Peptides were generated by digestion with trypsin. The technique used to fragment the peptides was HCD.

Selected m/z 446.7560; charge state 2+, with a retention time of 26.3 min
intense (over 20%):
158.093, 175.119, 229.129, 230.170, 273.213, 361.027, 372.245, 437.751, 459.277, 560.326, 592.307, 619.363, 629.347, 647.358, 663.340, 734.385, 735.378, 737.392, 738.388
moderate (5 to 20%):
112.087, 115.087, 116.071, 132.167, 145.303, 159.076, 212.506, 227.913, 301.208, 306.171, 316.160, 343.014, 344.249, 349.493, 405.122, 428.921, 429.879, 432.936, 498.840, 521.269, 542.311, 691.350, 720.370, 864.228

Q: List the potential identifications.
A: (tmt)-AASTSAR
Reliability: confident, 99%
Close rivals: nothing close

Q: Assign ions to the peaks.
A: y1 = 175.119 | y5 = 521.269 | y6 = 592.307 | b1 = 301.208 | b2 = 372.245 | b3 = 459.277 | b4 = 560.326 | b5 = 647.358 | y1-17 = 158.093 | y2-17 = 229.129 | y3-17 = 316.160 | b4-18 = 542.311 | b5-18 = 629.347 | a1 = 273.213 | a2 = 344.249 | a5 = 619.363 | prec-18^2 = 437.751 | int. AS = 159.076 | R-17 immonium = 112.087 | intact tag = 230.170

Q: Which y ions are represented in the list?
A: y1, y5 and y6.